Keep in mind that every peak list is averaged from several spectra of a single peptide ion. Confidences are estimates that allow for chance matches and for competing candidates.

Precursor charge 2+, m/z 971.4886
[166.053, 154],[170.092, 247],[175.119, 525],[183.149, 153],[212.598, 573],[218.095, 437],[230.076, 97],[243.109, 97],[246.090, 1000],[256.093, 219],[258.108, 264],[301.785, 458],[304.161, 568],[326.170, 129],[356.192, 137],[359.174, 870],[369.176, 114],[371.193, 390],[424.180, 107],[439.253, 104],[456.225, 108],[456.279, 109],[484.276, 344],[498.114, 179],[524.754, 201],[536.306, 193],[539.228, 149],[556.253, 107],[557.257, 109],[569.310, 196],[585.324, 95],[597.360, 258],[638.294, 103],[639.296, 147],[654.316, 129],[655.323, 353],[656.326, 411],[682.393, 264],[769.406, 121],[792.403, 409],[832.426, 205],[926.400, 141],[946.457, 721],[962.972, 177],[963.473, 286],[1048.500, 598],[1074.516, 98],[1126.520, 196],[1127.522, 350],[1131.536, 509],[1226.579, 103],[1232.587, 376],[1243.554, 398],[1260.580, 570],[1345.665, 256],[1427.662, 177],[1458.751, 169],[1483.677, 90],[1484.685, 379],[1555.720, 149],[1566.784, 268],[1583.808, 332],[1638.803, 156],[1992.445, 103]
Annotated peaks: 175.119 is y1 +R; 304.161 is y2 +E; 832.426 is y7; 1048.500 is y9 +SE; 524.754 is y9++; 1260.580 is y11 +PD; 1583.808 is y14 +PLL; 792.403 is y14++; 246.090 is b2 +NM; 359.174 is b3 +L; 456.225 is b4 +P; 569.310 is b5 +L; 682.393 is b6 +L; 1638.803 is b15; 1243.554 is y11-NH3; 1566.784 is y14-NH3; 218.095 is a2; 962.972 is p-NH3++; 326.170 is internal LPD; 439.253 is internal LLPD; 536.306 is internal PLLPD; 963.473 is p-NH3++ isotope
Candidate peptides: {"NMLPLLPDSEGSVREER": 0.99}
Monoisotopic mass: 1940.9626 Da
Cleavages seen: 9 of 16
From protein: USG-1 protein (usg, P08390)
Protein positions: 198-214
Protein's organism: Escherichia coli

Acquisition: Taxon: Escherichia coli. Which fragmentation method? HCD.